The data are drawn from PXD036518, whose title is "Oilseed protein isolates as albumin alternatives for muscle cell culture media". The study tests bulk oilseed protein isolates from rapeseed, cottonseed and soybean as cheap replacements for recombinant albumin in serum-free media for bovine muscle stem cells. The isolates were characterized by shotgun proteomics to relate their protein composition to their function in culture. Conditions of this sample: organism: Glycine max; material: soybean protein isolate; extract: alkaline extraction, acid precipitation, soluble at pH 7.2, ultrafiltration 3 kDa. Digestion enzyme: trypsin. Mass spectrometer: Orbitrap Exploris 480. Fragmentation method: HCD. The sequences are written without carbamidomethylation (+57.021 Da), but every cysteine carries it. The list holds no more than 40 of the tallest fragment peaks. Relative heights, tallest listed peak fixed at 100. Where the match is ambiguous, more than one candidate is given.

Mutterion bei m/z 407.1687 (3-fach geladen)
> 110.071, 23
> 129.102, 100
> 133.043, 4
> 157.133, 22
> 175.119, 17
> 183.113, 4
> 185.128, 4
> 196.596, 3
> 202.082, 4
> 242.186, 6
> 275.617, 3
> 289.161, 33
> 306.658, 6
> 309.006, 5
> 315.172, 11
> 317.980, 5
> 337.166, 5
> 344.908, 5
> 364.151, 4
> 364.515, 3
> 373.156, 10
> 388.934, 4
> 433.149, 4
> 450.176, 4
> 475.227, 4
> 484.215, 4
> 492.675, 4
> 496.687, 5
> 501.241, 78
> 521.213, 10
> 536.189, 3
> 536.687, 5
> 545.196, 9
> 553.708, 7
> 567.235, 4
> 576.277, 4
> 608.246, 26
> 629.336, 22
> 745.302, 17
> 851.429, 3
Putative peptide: LNSCHSACDR (confidence 0.99)
Mods: only the fixed ones
Mass error: -2.2 ppm
Bonds covered: 7 of 9
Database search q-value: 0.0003
Residues whose order the peaks leave open: S3-C4, C8-D9
Interpreted peaks: 110.071 [imm. H] | 133.043 [imm. C(cam)] | 175.119 [y1+] | 364.151 [y6-H2O++] | 373.156 [y6++] | 433.149 [y3-NH3+] | 450.176 [y3+] | 496.687 [y8++] | 521.213 [y4+] | 545.196 [y9-NH3++] | 553.708 [y9++] | 608.246 [y5+] | 745.302 [y6+]